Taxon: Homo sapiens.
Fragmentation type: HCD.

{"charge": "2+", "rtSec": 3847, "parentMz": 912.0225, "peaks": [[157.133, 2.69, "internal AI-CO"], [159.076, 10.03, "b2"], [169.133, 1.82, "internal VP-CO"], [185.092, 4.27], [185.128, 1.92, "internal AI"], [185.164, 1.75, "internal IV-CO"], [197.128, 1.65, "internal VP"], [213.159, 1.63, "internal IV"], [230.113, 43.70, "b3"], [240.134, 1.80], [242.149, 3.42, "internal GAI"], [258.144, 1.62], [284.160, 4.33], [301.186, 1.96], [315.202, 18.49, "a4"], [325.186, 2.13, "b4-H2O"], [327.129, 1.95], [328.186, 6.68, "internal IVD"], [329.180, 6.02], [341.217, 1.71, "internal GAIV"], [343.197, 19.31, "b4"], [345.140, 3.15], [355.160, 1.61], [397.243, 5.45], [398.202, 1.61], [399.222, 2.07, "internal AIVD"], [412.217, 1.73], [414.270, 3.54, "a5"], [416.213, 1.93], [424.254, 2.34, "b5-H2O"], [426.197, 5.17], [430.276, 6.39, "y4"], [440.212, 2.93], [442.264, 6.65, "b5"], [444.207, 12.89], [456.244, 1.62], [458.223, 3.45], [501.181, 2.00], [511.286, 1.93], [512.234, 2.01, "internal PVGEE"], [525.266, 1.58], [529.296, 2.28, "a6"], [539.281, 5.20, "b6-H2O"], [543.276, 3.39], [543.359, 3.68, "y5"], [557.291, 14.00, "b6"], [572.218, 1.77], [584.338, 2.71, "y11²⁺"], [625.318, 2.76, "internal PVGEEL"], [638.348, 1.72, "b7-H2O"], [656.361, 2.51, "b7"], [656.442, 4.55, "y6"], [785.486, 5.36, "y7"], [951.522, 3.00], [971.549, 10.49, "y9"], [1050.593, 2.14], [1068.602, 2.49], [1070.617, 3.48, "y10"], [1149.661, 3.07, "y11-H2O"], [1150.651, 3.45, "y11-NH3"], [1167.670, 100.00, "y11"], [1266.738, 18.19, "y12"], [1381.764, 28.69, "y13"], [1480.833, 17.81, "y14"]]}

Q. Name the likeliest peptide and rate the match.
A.
- TGAIVDVPVGEELLGRVV (99%)

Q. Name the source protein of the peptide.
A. ATP synthase F(1) complex subunit alpha, mitochondrial (ATP5F1A, P25705), residues 134 to 151.